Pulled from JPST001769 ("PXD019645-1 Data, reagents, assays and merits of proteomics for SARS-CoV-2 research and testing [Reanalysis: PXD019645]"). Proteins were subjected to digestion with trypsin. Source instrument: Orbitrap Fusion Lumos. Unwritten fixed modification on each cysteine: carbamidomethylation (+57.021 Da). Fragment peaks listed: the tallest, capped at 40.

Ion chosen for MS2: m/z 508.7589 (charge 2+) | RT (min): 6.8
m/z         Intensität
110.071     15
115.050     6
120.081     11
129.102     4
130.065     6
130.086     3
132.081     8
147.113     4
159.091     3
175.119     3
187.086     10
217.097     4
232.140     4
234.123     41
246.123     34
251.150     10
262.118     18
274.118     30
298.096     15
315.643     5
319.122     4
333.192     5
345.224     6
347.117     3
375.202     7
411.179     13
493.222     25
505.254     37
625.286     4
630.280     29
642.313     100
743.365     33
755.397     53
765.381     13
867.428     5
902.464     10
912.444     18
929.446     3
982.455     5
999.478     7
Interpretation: NFLHCLGR
Confidence: confident
Modifications: only the fixed ones; Chemical formula: C44H69N15O11S; Calculated mass: 1015.5022 Da; Precursor error: +1.1 ppm; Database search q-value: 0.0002; Neutral mass: 1015.503 Da; Stretches of unproven order: none
Identified fragments: 110.07 immonium H, 120.08 immonium F, 175.12 y1, 232.14 y2, 234.12 a2, 251.15 LH internal, 262.12 b2, 298.10 HC internal, 345.22 y3, 375.20 b3, 411.18 LHC internal, 505.25 y4, 625.29 y5-NH3, 642.31 y5, 755.40 y6, 902.46 y7
Likely interfering peptide: SWIHCWK (2+, m/z 508.74): 147.11 y1, 274.12 b2, 333.19 y2, 493.22 y3, 630.28 y4, 743.37 y5, 929.45 y6